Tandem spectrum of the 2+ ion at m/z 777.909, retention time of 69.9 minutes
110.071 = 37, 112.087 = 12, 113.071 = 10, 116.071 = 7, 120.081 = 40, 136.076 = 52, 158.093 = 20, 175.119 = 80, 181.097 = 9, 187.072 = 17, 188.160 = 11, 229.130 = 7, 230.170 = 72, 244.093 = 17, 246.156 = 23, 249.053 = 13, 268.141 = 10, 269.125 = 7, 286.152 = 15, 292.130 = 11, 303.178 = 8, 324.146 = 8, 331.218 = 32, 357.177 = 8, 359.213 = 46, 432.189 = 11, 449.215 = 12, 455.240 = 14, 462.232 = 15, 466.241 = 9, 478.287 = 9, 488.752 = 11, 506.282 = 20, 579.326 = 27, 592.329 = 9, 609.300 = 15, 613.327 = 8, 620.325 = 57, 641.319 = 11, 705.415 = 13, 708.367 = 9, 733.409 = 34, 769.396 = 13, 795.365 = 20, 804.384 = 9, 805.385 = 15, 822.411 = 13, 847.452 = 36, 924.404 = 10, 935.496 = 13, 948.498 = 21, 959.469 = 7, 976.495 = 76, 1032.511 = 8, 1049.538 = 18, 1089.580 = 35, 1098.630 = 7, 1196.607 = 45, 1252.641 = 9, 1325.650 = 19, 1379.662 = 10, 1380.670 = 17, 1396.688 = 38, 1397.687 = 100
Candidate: [+229.1629]-EFNLNELYQR [firm]
Calculated monoisotopic mass: 1553.8041 Da; Intensity explained: 66%; Bonds covered: 9 of 9; Source protein: Thioredoxin-related transmembrane protein 2 (TMX2, Q9Y320); Observed mass: 1553.803 Da
Annotation:
112.087  imm. R-NH3
120.081  imm. F
136.076  imm. Y
158.093  y1-NH3
175.119  y1
230.170  intact tag
244.093  int. NE
286.152  y2-NH3
292.130  int. YQ
303.178  y2
331.218  a1
357.177  int. LNE
359.213  b1
449.215  y3-NH3
466.241  y3
478.287  a2
506.282  b2
579.326  y4
592.329  a3
620.325  b3
705.415  a4
708.367  y5
733.409  b4
769.396  parent-NH3^2
805.385  y6-NH3
822.411  y6
847.452  b5
935.496  y7
948.498  a6
959.469  b6-NH3
976.495  b6
1032.511  y8-NH3
1049.538  y8
1089.580  b7
1196.607  y9
1252.641  b8

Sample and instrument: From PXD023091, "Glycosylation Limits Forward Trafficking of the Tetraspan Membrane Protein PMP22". Biological source: Homo sapiens. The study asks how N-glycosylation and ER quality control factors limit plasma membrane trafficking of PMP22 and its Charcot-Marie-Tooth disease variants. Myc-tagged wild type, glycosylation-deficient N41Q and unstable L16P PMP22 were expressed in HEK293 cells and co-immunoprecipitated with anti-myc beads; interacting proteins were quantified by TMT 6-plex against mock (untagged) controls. Sample details: strain: HEK293; material: cell lysate; treatment: anti-myc co-immunoprecipitation (PMP22 bait); extract: anti-myc immunoprecipitate; method: TMT 6-plex, MudPIT LC-MS/MS. Digestion of the proteins employed trypsin. Spectra were acquired by HCD fragmentation.